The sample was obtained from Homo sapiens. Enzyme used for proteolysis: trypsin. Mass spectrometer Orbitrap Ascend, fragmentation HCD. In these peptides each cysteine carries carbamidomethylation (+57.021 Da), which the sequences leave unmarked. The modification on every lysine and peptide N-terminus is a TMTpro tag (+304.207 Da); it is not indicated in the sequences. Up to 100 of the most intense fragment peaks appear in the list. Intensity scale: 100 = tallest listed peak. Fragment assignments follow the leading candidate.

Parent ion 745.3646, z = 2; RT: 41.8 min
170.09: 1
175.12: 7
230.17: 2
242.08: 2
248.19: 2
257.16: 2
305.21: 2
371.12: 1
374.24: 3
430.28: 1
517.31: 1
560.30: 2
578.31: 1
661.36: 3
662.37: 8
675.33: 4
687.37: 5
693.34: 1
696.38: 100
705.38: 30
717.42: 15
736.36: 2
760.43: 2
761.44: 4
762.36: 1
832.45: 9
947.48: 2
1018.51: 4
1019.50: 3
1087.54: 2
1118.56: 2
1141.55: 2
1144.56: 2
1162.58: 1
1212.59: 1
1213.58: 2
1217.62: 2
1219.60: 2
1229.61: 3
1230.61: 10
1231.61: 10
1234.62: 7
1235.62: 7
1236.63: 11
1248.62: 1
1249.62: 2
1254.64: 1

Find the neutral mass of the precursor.
From (m/z − 1.00728) × 2 we get 1488.715 Da.

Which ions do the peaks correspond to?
[(175.12, "y1"), (257.16, "y2-NH3"), (305.21, "intact tag"), (430.28, "y4"), (517.31, "y5"), (560.30, "b3-H3PO4"), (675.33, "b4-H3PO4"), (696.38, "precursor-H3PO4++"), (717.42, "y7"), (736.36, "precursor-H2O++"), (762.36, "b5-H3PO4"), (832.45, "y8"), (947.48, "y9"), (1018.51, "y10"), (1019.50, "b8-H3PO4"), (1118.56, "b9-H3PO4")]

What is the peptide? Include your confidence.
S[Phospho]ADDSLSGVVR (0.99)

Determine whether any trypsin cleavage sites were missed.
No missed cleavages.

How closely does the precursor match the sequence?
The error is 0.0 ppm, given a calculated m/z of 745.3646.